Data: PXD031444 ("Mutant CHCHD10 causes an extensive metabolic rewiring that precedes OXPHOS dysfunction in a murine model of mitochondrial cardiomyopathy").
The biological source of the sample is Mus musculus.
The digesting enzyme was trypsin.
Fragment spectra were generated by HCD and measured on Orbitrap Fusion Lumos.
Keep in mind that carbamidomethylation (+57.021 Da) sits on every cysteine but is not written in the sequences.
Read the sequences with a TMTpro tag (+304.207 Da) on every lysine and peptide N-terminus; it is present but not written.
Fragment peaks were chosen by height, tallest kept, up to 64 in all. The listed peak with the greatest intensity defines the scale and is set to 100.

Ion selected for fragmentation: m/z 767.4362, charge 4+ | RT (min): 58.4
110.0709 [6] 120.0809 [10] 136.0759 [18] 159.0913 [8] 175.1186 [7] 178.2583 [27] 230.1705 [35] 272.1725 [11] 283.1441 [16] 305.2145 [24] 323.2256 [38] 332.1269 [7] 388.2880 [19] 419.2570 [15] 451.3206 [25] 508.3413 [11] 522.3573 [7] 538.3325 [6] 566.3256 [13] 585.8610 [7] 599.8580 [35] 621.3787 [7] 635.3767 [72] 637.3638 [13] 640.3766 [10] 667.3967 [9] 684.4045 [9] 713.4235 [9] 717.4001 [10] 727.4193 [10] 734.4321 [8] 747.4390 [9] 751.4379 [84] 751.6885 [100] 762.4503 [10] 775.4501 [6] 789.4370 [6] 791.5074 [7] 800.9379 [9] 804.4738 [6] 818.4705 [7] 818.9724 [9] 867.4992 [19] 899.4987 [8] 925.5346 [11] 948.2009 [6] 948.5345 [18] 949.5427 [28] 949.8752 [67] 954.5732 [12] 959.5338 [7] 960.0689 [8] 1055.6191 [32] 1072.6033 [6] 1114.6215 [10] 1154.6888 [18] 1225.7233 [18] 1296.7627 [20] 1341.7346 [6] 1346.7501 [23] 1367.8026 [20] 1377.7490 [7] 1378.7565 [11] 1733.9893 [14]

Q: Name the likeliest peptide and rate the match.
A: NFAEKAPSM[Oxidation]VAAAVTYSKPR (high, 99%)

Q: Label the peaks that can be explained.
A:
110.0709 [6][?] 120.0809 [10][imm F] 136.0759 [18][imm Y] 159.0913 [8][?] 175.1186 [7][y1+] 178.2583 [27][?] 230.1705 [35][?] 272.1725 [11][y2+] 283.1441 [16][?] 305.2145 [24][whole tag] 323.2256 [38][?] 332.1269 [7][int. PSM[Oxidation]] 388.2880 [19][?] 419.2570 [15][b1+] 451.3206 [25][?] 508.3413 [11][?] 522.3573 [7][?] 538.3325 [6][a2+] 566.3256 [13][b2+] 585.8610 [7][?] 599.8580 [35][b5++] 621.3787 [7][?] 635.3767 [72][b6++] 637.3638 [13][b3+] 640.3766 [10][y9-NH3++] 667.3967 [9][?] 684.4045 [9][y10++] 713.4235 [9][?] 717.4001 [10][?] 727.4193 [10][b8++] 734.4321 [8][?] 747.4390 [9][?] 751.4379 [84][parent-CH4SO++++] 751.6885 [100][parent-CH4SO++++ iso1] 762.4503 [10][?] 775.4501 [6][?] 789.4370 [6][?] 791.5074 [7][y4+] 800.9379 [9][b9++] 804.4738 [6][?] 818.4705 [7][?] 818.9724 [9][?] 867.4992 [19][y14-CH4SO++] 899.4987 [8][y14++] 925.5346 [11][?] 948.2009 [6][?] 948.5345 [18][?] 949.5427 [28][?] 949.8752 [67][?] 954.5732 [12][y5+] 959.5338 [7][?] 960.0689 [8][?] 1055.6191 [32][y6+] 1072.6033 [6][?] 1114.6215 [10][?] 1154.6888 [18][y7+] 1225.7233 [18][y8+] 1296.7627 [20][y9+] 1341.7346 [6][?] 1346.7501 [23][?] 1367.8026 [20][y10+] 1377.7490 [7][?] 1378.7565 [11][?] 1733.9893 [14][y14-CH4SO+]